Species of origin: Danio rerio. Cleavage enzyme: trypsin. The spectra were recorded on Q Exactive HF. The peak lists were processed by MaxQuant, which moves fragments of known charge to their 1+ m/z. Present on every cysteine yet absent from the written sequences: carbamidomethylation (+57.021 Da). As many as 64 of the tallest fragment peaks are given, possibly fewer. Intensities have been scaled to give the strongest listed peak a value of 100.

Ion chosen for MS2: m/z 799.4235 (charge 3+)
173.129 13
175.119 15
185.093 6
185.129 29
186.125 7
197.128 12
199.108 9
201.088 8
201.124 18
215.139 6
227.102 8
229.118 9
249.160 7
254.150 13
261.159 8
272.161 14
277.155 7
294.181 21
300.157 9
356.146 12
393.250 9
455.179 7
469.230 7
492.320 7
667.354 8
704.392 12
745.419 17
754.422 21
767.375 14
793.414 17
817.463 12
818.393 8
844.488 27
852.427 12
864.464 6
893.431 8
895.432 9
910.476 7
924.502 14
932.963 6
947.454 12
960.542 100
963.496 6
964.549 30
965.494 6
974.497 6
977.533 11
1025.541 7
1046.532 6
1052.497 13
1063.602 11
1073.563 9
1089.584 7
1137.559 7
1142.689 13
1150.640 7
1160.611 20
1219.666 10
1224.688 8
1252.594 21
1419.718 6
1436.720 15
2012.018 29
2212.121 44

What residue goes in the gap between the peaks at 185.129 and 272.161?
Observed difference: 87.032. Matching residue: serine (S). Residue mass: 87.032.

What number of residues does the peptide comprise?
Number of residues: 22.

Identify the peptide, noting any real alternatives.
AISLSPTHGICVAEPEEIVVFK - 99%

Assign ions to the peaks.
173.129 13 int. IS-CO
175.119 15 unknown
185.093 6 int. SP
185.129 29 b2
186.125 7 unknown
197.128 12 y3^2+
199.108 9 int. PT
201.088 8 int. AE
201.124 18 int. IS
215.139 6 unknown
227.102 8 int. EP
229.118 9 unknown
249.160 7 unknown
254.150 13 b3-H2O
261.159 8 unknown
272.161 14 b3
277.155 7 y2-NH3
294.181 21 y2
300.157 9 int. VAE
356.146 12 int. EPE
393.250 9 y3
455.179 7 unknown
469.230 7 int. PEEI
492.320 7 y4
667.354 8 unknown
704.392 12 unknown
745.419 17 unknown
754.422 21 unknown
767.375 14 unknown
793.414 17 precursor-H2O^3+
817.463 12 unknown
818.393 8 unknown
844.488 27 unknown
852.427 12 unknown
864.464 6 b9
893.431 8 unknown
895.432 9 unknown
910.476 7 unknown
924.502 14 unknown
932.963 6 unknown
947.454 12 unknown
960.542 100 y8
963.496 6 unknown
964.549 30 unknown
965.494 6 unknown
974.497 6 unknown
977.533 11 b10
1025.541 7 unknown
1046.532 6 unknown
1052.497 13 unknown
1063.602 11 unknown
1073.563 9 unknown
1089.584 7 y9
1137.559 7 unknown
1142.689 13 unknown
1150.640 7 unknown
1160.611 20 y10
1219.666 10 unknown
1224.688 8 unknown
1252.594 21 unknown
1419.718 6 y12
1436.720 15 b14
2012.018 29 y18
2212.121 44 y20

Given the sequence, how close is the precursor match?
Since the calculated m/z is 799.4225, the error works out to +1.2 ppm.

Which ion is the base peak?
m/z 960.542 corresponds to y8, i.e. the last 8 residues (PEEIVVFK), charge 1+.

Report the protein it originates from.
Complement C3 (c3a.2, Q3MU74), residues 802 to 823 (other genes whose proteins hold it: 1).

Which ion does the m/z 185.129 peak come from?
That peak, m/z 185.129, is b2: the first 2 residues (AI), charge 1+.